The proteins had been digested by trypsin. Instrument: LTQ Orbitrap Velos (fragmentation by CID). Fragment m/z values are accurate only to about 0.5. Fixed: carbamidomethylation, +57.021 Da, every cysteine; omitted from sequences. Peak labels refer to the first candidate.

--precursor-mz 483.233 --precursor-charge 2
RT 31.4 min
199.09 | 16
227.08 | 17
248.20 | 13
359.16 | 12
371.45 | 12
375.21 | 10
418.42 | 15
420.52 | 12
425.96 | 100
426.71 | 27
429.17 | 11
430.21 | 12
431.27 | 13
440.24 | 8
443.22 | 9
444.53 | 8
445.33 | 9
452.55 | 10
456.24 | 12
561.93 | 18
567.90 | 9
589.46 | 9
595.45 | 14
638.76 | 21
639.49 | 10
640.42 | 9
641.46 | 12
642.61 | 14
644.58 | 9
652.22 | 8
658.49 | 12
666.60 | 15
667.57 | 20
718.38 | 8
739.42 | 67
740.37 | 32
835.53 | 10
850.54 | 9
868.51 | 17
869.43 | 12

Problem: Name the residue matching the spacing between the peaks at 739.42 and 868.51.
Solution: The match is glutamate (E): gap 129.09, residue mass 129.04.

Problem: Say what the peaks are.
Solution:
248.20: y2
652.22: y5
739.42: y6
868.51: y7
227.08: b2
589.46: b5
718.38: b6
359.16: y3-18
425.96: y7-18^2+
443.22: b4-18
199.09: a2
740.37: y6 isotope

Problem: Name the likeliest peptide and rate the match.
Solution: PESFQETK (very high)

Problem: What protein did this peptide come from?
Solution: P110 membrane protein (p110, Q600G1, Mesomycoplasma hyopneumoniae), residues 212 to 219.